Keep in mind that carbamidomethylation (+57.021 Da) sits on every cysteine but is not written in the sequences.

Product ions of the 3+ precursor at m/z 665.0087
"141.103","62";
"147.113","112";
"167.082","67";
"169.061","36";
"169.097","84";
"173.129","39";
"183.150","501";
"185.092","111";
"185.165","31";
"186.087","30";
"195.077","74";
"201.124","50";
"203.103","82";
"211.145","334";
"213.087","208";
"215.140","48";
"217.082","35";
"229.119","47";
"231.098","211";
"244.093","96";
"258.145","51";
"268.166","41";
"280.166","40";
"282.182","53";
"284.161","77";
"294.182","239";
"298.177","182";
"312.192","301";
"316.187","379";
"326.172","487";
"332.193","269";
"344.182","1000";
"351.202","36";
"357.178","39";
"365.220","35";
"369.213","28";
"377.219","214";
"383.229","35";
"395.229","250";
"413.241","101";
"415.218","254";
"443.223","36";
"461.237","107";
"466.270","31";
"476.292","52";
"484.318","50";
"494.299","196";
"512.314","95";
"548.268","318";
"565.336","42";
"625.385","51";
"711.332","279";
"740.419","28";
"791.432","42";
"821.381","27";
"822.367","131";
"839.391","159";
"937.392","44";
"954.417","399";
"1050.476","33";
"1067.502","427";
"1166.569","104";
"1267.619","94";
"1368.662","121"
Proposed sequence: (+27.99)-TTLAPLTTVIDQYSEGQK
Conf.: highly likely
Next best: n/a
Chemical formula: C87H141N21O32 | Precursor error: -0.4 ppm | Protein match: Biotin carboxylase (SMACR_09567, A0A8S8ZG96) | Stretches of unproven order: T1-T2, P5-L6, G16-Q17
Annotation: 147.113 [y1]; 332.193 [y3]; 461.237 [y4]; 548.268 [y5]; 711.332 [y6]; 839.391 [y7]; 954.417 [y8]; 1067.502 [y9]; 1166.569 [y10]; 1267.619 [y11]; 1368.662 [y12]; 231.098 [b2]; 344.182 [b3]; 415.218 [b4]; 258.145 [y2-NH3]; 443.223 [y4-H2O]; 821.381 [y7-H2O]; 822.367 [y7-NH3]; 937.392 [y8-NH3]; 1050.476 [y9-NH3]; 213.087 [b2-H2O]; 326.172 [b3-H2O]; 203.103 [a2]; 316.187 [a3]; 141.103 [int. AP-CO]; 169.097 [int. AP]; 173.129 [int. TV-CO]; 183.150 [int. PL-CO]; 186.087 [int. GQ]; 201.124 [int. TV]; 211.145 [int. PL]; 215.140 [int. TL]; 217.082 [int. SE]; 229.119 [int. ID]; 244.093 [int. DQ]; 282.182 [int. LAP]; 294.182 [int. PLT-H2O]; 312.192 [int. PLT]; 357.178 [int. IDQ]; 383.229 [int. TLAP]; 413.241 [int. PLTT]

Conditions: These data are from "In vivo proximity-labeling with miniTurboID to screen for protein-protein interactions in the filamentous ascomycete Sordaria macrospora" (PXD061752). Taxonomy: Sordaria macrospora. Sample details: material: mycelium, biotin affinity-enriched proteins; medium: Biomalt maize medium. Protein digestion was performed with trypsin. Spectra were acquired on Q Exactive HF. Fragment m/z values are singly charged equivalents where a charge could be assigned, and as recorded otherwise.